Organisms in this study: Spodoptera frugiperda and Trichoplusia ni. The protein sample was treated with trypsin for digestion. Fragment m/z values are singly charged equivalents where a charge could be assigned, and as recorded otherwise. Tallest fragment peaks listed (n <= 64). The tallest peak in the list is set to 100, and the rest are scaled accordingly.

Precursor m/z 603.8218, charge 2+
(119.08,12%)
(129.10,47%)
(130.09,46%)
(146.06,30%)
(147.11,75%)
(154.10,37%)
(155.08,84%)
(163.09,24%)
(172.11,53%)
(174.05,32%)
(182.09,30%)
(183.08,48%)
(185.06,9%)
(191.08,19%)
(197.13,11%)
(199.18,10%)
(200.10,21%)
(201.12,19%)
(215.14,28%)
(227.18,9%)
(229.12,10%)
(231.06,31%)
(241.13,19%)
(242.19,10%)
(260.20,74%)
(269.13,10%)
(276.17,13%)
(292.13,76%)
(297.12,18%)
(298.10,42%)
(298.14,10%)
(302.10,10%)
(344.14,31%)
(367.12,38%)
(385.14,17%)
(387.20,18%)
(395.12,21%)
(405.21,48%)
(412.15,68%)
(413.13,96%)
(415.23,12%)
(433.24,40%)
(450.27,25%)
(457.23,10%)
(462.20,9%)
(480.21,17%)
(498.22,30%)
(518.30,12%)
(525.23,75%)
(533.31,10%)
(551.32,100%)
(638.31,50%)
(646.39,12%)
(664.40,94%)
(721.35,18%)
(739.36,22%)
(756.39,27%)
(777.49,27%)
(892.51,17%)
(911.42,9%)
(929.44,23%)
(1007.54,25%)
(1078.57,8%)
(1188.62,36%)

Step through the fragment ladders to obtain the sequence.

The neutral mass is 1205.629 Da for the 2+ precursor at m/z 603.8218.

The y series goes from the C-terminus, and its starting value is water plus a proton (19.018):
y1 147.11: +128.09 = K
y2 260.20: +113.09 = L/I
y3 450.27: +190.07 = W(+3.99)
y4 551.32: +101.05 = T
y5 664.40: +113.08 = L/I
y6 777.49: +113.09 = L/I
y7 892.51: +115.02 = D
y8 1007.54: +115.03 = D
y9 1078.57: +71.03 = A
From the end of the y ladder to the whole peptide (MH+): 128.07 = Q

With a calculated mass of 1205.629 Da, QADDIITW[Trp->Kynurenin]LK is the matched peptide. Telling L from I takes more than these masses.

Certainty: probable, 90%
Explained peaks:
y1-H2O+ 129.10
y1-NH3+ 130.09
y1+ 147.11
a2+ 172.11
b2-H2O+ 182.09
b2-NH3+ 183.08
IT-H2O internal 197.13
II-CO internal 199.18
b2+ 200.10
DI-CO internal 201.12
IT internal 215.14
II internal 227.18
DI internal 229.12
DD internal 231.06
y2-H2O+ 242.19
y2+ 260.20
TW[Trp->Kynurenin] internal 292.13
b3-H2O+ 297.12
b3-NH3+ 298.10
ADD internal 302.10
DDI internal 344.14
ITW[Trp->Kynurenin]-H2O internal 387.20
ITW[Trp->Kynurenin] internal 405.21
b4-H2O+ 412.15
b4-NH3+ 413.13
y3-NH3+ 433.24
y3+ 450.27
DDII internal 457.23
IITW[Trp->Kynurenin] internal 518.30
b5-H2O+ 525.23
y4-H2O+ 533.31
y4+ 551.32
b6-H2O+ 638.31
y5-H2O+ 646.39
y5+ 664.40
b7-H2O+ 739.36
y6+ 777.49
y7+ 892.51
b8-H2O+ 929.44
y8+ 1007.54
y9+ 1078.57